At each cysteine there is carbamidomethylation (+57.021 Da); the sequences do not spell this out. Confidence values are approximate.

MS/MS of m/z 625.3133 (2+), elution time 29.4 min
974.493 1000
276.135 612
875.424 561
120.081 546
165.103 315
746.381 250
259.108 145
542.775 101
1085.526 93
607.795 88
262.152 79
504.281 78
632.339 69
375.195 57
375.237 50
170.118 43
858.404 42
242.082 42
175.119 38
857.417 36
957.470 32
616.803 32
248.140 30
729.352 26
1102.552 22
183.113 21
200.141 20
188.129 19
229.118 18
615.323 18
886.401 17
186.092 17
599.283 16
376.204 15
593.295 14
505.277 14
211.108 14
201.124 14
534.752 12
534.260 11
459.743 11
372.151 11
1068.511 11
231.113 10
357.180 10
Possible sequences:
- FQVENQELSR, very high
PTMs: none | Molecular formula: C53H84N16O19 | Precursor error: +1.7 ppm | Source protein: G-protein coupled receptor family C group 5 member D (GPRC5D, Q9NZD1) | Organism: Homo sapiens | Stretches of unproven order: none
Peak labels:
175.119	y1
262.152	y2
375.237	y3
504.281	y4
632.339	y5
746.381	y6
875.424	y7
974.493	y8
1102.552	y9
276.135	b2
729.352	y6-NH3
857.417	y7-H2O
858.404	y7-NH3
957.470	y8-NH3
1085.526	y9-NH3
542.775	y9-H2O++
259.108	b2-NH3
248.140	a2
616.803	p-NH3++
183.113	internal LS-H2O
201.124	internal LS
211.108	internal VE-H2O
229.118	internal VE
357.180	internal QVE
372.151	internal ENQ
120.081	imm. F

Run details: Taxonomy: Homo sapiens. The peptide ions were fragmented by HCD.